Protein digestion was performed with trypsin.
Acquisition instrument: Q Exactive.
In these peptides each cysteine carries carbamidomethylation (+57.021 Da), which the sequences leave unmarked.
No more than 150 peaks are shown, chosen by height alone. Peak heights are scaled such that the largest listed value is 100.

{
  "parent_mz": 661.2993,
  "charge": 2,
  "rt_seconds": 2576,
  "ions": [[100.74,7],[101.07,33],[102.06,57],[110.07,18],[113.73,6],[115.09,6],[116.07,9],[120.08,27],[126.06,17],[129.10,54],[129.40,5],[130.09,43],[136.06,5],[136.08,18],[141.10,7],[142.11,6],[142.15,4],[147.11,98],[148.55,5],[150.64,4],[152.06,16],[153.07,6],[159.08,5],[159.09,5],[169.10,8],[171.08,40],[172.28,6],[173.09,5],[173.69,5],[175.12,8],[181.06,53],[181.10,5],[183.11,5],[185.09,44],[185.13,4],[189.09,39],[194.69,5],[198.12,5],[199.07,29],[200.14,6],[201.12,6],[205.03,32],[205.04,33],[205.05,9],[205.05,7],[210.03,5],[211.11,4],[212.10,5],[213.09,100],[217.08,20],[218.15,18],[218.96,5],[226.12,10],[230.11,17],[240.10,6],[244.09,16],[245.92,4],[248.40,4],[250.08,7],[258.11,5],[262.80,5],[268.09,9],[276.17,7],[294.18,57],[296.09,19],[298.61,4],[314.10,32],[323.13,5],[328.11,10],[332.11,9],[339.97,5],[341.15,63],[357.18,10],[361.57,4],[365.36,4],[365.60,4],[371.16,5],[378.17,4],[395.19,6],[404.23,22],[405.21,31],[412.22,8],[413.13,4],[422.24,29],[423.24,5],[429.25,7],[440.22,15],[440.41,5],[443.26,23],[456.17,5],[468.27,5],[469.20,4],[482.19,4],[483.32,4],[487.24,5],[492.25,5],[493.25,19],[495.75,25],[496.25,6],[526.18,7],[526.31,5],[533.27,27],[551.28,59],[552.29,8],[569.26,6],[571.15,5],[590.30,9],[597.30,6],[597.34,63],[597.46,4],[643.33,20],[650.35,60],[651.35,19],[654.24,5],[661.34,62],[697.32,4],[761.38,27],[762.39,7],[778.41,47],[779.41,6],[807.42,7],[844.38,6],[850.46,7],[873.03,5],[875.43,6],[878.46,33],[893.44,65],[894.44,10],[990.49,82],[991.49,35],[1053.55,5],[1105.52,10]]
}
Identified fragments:
| m/z | ion |
|---|---|
| 147.11 | y1 +K |
| 294.18 | y2 +F |
| 422.24 | y3 +Q |
| 551.28 | y4 +E |
| 650.35 | y5 +V |
| 778.41 | y6 +Q |
| 893.44 | y7 +D |
| 990.49 | y8 +P |
| 495.75 | y8(2+) |
| 1105.52 | y9 +D |
| 217.08 | b2 +ES |
| 332.11 | b3 +D |
| 129.10 | y1-18 |
| 130.09 | y1-17 |
| 276.17 | y2-18 |
| 404.23 | y3-18 |
| 405.21 | y3-17 |
| 533.27 | y4-18 |
| 761.38 | y6-17 |
| 875.43 | y7-18 |
| 487.24 | y8-17(2+) |
| 199.07 | b2-18 |
| 314.10 | b3-18 |
| 526.18 | b5-18 |
| 654.24 | b6-18 |
| 102.06 | a1 |
| 189.09 | a2 |
| 185.09 | internal DP-28 |
| 213.09 | internal DP |
| 230.11 | internal EQ-28 |
| 240.10 | internal EQ-18 |
| 244.09 | internal DQ |
| 258.11 | internal EQ |
| 328.11 | internal DPD |
| 341.15 | internal PDQ |
| 357.18 | internal QVE |
| 440.22 | internal PDQV |
| 456.17 | internal DPDQ |
| 569.26 | internal PDQVE |
| 697.32 | internal PDQVEQ |
| 101.07 | imm(Q) |
| 120.08 | imm(F) |
| 423.24 | y3 13C |
| 496.25 | y8(2+) 13C |
| 552.29 | y4 13C |
| 651.35 | y5 13C |
| 762.39 | y6-17 13C |
| 779.41 | y6 13C |
| 894.44 | y7 13C |
| 991.49 | y8 13C |
Candidate peptides:
1. ESDPDQVEQFK | secure
Molecular formula: C56H84N14O23
Theoretical neutral mass: 1320.5834 Da
Explained intensity: 62%
Bonds covered: 9 of 10
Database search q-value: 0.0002
Observed mass: 1320.584 Da